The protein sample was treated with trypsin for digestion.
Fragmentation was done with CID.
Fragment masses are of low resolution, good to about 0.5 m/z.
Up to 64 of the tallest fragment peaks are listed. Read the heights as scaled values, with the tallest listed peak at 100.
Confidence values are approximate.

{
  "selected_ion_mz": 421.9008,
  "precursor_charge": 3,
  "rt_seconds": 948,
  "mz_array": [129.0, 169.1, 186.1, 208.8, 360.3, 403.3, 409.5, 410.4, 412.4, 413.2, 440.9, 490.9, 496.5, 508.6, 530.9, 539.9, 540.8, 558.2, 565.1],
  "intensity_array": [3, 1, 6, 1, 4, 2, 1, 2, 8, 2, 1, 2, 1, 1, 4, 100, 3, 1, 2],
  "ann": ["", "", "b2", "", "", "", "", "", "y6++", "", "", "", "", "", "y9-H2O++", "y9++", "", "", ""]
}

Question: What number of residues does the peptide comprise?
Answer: The peptide is 11 residues long.

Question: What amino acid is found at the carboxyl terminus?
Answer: Arginine [R].

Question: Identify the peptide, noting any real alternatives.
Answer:
1. GKPTGFMEIKR (high)

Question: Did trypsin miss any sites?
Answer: The chain stayed uncut after K10, which makes 1.

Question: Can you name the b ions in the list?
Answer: b2.

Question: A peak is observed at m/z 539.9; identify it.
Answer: The ion at m/z 539.9 is y9++, corresponding to the last 9 residues (PTGFMEIKR), charge 2+.

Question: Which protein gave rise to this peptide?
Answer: Glutamate synthase [NADPH] small chain (gltB, O34399), residues 2 to 12.